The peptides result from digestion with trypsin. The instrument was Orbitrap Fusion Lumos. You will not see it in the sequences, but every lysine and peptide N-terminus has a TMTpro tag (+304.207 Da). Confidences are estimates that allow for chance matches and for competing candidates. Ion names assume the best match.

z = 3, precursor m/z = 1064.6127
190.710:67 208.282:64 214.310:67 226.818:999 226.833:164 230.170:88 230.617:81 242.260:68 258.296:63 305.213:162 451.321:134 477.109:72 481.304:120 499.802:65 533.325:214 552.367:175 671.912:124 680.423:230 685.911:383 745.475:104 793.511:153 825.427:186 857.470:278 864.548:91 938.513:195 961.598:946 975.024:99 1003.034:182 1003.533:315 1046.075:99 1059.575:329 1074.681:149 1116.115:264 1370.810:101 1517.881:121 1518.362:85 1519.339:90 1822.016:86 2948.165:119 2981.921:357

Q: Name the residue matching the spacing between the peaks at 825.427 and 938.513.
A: Spacing 113.086 -> leucine or isoleucine (L/I), residue mass 113.084.

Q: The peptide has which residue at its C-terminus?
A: That is lysine (K).

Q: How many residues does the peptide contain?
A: Number of residues: 20.

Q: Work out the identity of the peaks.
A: 305.213 [intact tag], 451.321 [y1], 481.304 [y6++], 533.325 [b2], 552.367 [y2], 680.423 [y3], 685.911 [b6++], 793.511 [y4], 825.427 [b4], 857.470 [b9++], 864.548 [y5], 938.513 [b5], 961.598 [y6], 1003.034 [b12++], 1003.533 [b12++ iso1], 1059.575 [b13++], 1074.681 [y7], 1116.115 [b14++], 1370.810 [b6], 1822.016 [y14]

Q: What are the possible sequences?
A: LDYELKPMDFSGIIPALQTK, 99%